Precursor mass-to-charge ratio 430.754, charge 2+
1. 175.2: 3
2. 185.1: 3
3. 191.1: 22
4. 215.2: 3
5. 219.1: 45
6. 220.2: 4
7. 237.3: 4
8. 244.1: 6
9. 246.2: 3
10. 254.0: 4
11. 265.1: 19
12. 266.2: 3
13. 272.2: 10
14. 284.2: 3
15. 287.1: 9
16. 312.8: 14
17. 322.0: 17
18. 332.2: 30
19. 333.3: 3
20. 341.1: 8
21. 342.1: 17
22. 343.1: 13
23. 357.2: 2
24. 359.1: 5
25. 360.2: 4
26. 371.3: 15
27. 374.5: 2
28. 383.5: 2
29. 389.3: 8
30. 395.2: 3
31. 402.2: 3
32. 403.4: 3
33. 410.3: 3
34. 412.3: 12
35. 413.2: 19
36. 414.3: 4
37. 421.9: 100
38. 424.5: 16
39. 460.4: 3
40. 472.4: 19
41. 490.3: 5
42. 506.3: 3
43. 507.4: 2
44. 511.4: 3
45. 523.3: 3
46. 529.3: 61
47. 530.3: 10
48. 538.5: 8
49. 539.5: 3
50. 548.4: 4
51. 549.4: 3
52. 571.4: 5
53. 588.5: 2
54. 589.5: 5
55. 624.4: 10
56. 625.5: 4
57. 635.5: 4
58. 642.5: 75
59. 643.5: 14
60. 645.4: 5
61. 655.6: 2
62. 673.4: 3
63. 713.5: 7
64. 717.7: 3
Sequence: FALGTVPR
Match confidence: confident
Modifications: none | Formula: C40H65N11O10 | Calculated mass: 859.4916 Da | Intensity explained: 68% | Bonds covered: 7 of 7 | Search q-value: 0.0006 | Taxon: Myxococcus xanthus | Cleavage: one end was not made by the enzyme
Labelled peaks:
y1	175.2
y2	272.2
y3	371.3
y4	472.4
y5	529.3
y5^2	265.1
y6	642.5
y6^2	322.0
y7	713.5
b2	219.1
b3	332.2
b4	389.3
b5	490.3
b6	589.5
y5-18	511.4
y6-18	624.4
b6-18	571.4
a2	191.1
precursor-18^2	421.9
y5 M+1	530.3
y6 M+1	643.5

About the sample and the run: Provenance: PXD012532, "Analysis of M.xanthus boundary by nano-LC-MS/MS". Biological source: Myxococcus xanthus DK 1622. Sample conditions: strain: DK1622; material: colony cells from interaction zone; medium: CTT agar (1.5%); pairing: wild type with wild type (non-boundary); genotype: wild type. The digesting enzyme was trypsin. The measurements used LTQ Orbitrap Velos as the mass spectrometer and CID for fragmentation. Expect fragment mass errors of up to 0.5 m/z.